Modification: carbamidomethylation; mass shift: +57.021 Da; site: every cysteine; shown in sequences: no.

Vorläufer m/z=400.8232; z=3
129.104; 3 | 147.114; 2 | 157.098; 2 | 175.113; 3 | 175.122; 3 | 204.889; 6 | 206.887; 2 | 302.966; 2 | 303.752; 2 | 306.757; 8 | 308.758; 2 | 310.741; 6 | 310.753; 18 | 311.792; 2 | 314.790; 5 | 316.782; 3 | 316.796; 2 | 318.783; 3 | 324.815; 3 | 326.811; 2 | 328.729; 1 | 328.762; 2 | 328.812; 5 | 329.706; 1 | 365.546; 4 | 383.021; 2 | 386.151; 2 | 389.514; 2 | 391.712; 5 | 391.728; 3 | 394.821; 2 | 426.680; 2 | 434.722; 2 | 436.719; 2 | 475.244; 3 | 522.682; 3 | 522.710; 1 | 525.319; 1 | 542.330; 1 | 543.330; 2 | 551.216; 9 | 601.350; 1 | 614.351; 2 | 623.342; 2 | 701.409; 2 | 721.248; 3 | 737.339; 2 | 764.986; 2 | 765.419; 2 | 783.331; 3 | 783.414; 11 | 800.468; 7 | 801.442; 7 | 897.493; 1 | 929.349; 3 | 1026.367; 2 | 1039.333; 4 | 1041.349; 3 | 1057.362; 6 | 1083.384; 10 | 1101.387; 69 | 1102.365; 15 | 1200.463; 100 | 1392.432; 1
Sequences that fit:
#1 VGDTEGEYHR, carrying a calcium ion in place of two protons (+37.947 Da) at an undetermined site (likely)
Precursor neutral mass: 1199.448 Da
Identified fragments:
129.104; 3 = a2 | 147.114; 2 = none | 157.098; 2 = b2 | 175.113; 3 = none | 175.122; 3 = y1 | 204.889; 6 = none | 206.887; 2 = none | 302.966; 2 = none | 303.752; 2 = none | 306.757; 8 = none | 308.758; 2 = none | 310.741; 6 = none | 310.753; 18 = none | 311.792; 2 = none | 314.790; 5 = none | 316.782; 3 = none | 316.796; 2 = none | 318.783; 3 = none | 324.815; 3 = none | 326.811; 2 = none | 328.729; 1 = none | 328.762; 2 = none | 328.812; 5 = none | 329.706; 1 = none | 365.546; 4 = none | 383.021; 2 = none | 386.151; 2 = none | 389.514; 2 = none | 391.712; 5 = none | 391.728; 3 = none | 394.821; 2 = precursor-H2O^3+ | 426.680; 2 = none | 434.722; 2 = none | 436.719; 2 = none | 475.244; 3 = y3 | 522.682; 3 = y8^2+ | 522.710; 1 = none | 525.319; 1 = none | 542.330; 1 = none | 543.330; 2 = none | 551.216; 9 = none | 601.350; 1 = none | 614.351; 2 = none | 623.342; 2 = none | 701.409; 2 = none | 721.248; 3 = none | 737.339; 2 = none | 764.986; 2 = none | 765.419; 2 = none | 783.331; 3 = none | 783.414; 11 = none | 800.468; 7 = none | 801.442; 7 = none | 897.493; 1 = none | 929.349; 3 = y7 | 1026.367; 2 = b9 | 1039.333; 4 = none | 1041.349; 3 = none | 1057.362; 6 = none | 1083.384; 10 = y9-H2O | 1101.387; 69 = y9 | 1102.365; 15 = none | 1200.463; 100 = precursor | 1392.432; 1 = none

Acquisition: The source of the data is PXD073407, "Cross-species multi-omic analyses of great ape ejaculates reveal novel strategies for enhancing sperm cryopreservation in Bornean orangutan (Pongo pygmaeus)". The study covers Pan troglodytes and Pongo pygmaeus. Protein digestion was performed with trypsin. Data were collected on Orbitrap Fusion.